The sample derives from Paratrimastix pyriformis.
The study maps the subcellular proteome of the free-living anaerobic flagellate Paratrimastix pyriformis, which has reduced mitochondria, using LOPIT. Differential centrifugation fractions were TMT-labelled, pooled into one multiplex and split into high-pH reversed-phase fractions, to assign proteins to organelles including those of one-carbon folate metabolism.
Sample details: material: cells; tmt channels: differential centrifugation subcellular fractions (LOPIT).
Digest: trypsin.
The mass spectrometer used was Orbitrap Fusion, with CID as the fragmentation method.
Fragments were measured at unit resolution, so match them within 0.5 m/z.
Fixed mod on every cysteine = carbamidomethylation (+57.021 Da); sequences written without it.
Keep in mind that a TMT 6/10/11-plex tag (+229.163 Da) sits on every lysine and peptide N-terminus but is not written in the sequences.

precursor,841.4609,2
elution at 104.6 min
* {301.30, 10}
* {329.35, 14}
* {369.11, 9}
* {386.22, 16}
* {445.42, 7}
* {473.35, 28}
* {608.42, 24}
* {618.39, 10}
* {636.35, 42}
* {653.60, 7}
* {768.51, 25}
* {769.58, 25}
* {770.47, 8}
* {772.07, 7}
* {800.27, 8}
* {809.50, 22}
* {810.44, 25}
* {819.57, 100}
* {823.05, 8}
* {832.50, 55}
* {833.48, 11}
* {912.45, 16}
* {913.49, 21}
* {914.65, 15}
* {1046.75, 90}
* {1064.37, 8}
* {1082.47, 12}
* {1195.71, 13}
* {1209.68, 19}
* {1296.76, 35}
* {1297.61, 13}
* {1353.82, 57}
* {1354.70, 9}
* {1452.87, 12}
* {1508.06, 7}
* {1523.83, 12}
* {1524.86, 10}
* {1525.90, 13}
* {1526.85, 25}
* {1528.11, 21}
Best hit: VGSYPFTTITPNR
Assignment confidence: 99%
Molecular formula: C74[13C]4H121N18[15N]O22
Backbone bonds with an ion: 6 of 12
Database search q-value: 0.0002
Protein: 45.2 kDa GTP-binding protein (PAPYR_7652, A0ABQ8UHV3)
Location: 38-50
Measured neutral mass: 1680.907 Da
Peak identities: 1046.75 = y9, 1209.68 = y10, 1353.82 = y12, 329.35 = b1, 473.35 = b3, 636.35 = b4, 1082.47 = b8, 1195.71 = b9, 1508.06 = b12, 618.39 = b4-H2O, 1064.37 = b8-H2O, 301.30 = a1, 445.42 = a3, 608.42 = a4, 386.22 = y3 or b2, 1296.76 = y11 or b10, 832.50 = precursor-H2O^2, 1354.70 = y12 13C